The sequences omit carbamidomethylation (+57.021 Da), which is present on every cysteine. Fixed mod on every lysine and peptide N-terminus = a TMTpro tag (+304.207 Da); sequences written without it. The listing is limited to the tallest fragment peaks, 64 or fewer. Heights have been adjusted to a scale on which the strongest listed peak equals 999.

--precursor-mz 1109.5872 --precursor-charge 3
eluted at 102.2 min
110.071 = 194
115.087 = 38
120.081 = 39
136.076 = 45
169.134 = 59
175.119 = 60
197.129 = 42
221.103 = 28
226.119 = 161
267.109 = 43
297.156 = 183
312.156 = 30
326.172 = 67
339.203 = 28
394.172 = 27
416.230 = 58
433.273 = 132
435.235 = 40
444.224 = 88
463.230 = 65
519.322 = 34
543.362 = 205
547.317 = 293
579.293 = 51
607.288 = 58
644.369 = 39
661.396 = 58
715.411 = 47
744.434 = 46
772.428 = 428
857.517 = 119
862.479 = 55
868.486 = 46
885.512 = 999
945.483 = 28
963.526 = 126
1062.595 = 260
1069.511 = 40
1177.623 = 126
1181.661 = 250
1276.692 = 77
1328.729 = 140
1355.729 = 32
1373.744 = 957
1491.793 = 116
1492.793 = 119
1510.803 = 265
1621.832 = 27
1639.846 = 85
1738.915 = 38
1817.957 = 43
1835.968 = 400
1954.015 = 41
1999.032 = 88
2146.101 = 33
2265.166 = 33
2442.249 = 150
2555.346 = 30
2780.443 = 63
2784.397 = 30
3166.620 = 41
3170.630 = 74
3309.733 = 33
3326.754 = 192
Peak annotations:
175.12  y1
543.36  y5
715.41  y7
862.48  y8
963.53  y9
1062.60  y10
1177.62  y11
1276.69  y12
1373.74  y13
1510.80  y14
1639.85  y15
1738.92  y16
1835.97  y17
1999.03  y18
2146.10  y19
2442.25  y22
2555.35  y23
2780.44  y25
433.27  b1
547.32  b2
644.37  b3
772.43  b4
885.51  b5
1181.66  b8
1328.73  b9
1491.79  b10
1954.02  b14
2265.17  b17
2784.40  b22
1355.73  y13-H2O
1492.79  y14-H2O
1621.83  y15-H2O
1817.96  y17-H2O
868.49  b5-NH3
519.32  a2
744.43  a4
857.52  a5
3326.75  precursor
169.13  int PV-CO
197.13  int PV
226.12  int PQ
267.11  int EH
297.16  int PQA
312.16  int PVD
326.17  int PVE
339.20  int PQL
444.22  int PQAF
463.23  int PVEH
607.29  int PQAFY
110.07  H immonium
120.08  F immonium
136.08  Y immonium
Rank 1: QNPQLPQAFYPVEHPVDVTFGDILAAR
Posterior probability: 99%
Other candidates: -
Elemental formula: C147[13C]7H233N37[15N]2O43
Precursor error: -0.7 ppm
Matched intensity: 93%
Taxon: Rattus norvegicus
Precursor neutral mass: 3325.740 Da
Residues the ladder does not order: P6-A8, G21-D22, I23-A26

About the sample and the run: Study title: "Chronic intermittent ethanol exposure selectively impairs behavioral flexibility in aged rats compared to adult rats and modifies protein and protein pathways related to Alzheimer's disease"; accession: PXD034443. The analysed material came from Rattus norvegicus. Digestion protease: trypsin. Instrument used: Q Exactive HF.